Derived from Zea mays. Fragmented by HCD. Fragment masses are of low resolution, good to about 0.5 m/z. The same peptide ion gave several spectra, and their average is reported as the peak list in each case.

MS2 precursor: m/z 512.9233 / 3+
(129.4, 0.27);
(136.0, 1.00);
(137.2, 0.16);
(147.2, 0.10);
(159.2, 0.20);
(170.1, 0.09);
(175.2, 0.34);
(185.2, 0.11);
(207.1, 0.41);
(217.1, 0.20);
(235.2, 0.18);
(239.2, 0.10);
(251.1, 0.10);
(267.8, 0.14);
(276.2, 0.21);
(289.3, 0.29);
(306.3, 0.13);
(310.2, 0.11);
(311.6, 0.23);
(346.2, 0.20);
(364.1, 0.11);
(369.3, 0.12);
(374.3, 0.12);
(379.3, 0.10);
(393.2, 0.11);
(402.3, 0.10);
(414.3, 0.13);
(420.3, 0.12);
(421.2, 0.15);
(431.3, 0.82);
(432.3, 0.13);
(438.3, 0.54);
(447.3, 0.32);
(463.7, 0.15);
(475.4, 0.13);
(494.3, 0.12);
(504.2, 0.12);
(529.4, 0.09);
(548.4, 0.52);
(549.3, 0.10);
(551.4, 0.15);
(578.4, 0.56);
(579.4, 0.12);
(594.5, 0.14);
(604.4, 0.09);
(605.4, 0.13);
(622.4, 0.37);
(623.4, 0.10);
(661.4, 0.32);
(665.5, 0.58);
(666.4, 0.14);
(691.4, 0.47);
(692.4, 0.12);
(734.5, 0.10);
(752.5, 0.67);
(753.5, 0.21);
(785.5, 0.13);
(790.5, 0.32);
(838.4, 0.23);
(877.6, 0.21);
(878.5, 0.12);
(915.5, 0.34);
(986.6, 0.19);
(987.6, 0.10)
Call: KGDHLAYSSFGQAR
Reliability: very strong, 99%
Molecular formula: C67H101N21O21 | Theoretical neutral mass: 1535.7481 Da | Share of listed intensity explained: 53%
Fragment matches:
136.0  immonium Y
175.2  y1
276.2  b5²⁺
374.3  y3
393.2  b7²⁺
420.3  b4-H2O
421.2  b4-NH3
431.3  y4
432.3  y4 M+1
438.3  b4
551.4  b5
578.4  y5
579.4  y5 M+1
594.5  a6
604.4  b6-H2O
605.4  b6-NH3
622.4  b6
623.4  b6 M+1
665.5  y6
666.4  y6 M+1
734.5  y7-H2O
752.5  y7
753.5  y7 M+1
785.5  b7
915.5  y8
986.6  y9
987.6  y9 M+1